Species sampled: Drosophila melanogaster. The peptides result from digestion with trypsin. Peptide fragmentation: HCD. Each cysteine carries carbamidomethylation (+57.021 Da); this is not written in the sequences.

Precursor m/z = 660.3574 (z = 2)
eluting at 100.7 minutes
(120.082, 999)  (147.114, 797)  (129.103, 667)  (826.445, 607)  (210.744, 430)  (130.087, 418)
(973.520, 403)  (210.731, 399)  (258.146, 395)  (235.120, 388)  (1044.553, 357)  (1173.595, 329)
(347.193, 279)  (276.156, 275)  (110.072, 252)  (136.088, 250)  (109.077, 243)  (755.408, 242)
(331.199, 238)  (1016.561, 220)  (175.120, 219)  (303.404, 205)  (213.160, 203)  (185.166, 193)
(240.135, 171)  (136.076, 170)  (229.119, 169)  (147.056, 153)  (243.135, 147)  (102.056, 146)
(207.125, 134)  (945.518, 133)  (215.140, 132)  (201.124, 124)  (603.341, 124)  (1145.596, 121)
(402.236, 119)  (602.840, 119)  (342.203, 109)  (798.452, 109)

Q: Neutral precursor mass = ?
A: 1318.700 Da, which is the difference m/z − 1.00728 multiplied by 2.

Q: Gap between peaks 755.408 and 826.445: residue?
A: Subtraction gives 71.037, which matches the residue mass of alanine (A) (71.037).

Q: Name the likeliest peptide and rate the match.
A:
1. DRLEGLAAFAEK | good, 95%

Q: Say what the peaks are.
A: {"102.056": "Imm-E", "120.082": "Imm-F", "129.103": "y1-H2O", "130.087": "y1-NH3", "147.114": "y1", "215.140": "internal LE-CO", "243.135": "internal LE", "258.146": "y2-H2O", "276.156": "y2", "347.193": "y3", "602.840": "y11²⁺", "603.341": "y11²⁺ M+1", "755.408": "b7", "798.452": "a8", "826.445": "b8", "945.518": "a9", "973.520": "b9", "1016.561": "a10", "1044.553": "b10", "1145.596": "a11", "1173.595": "b11"}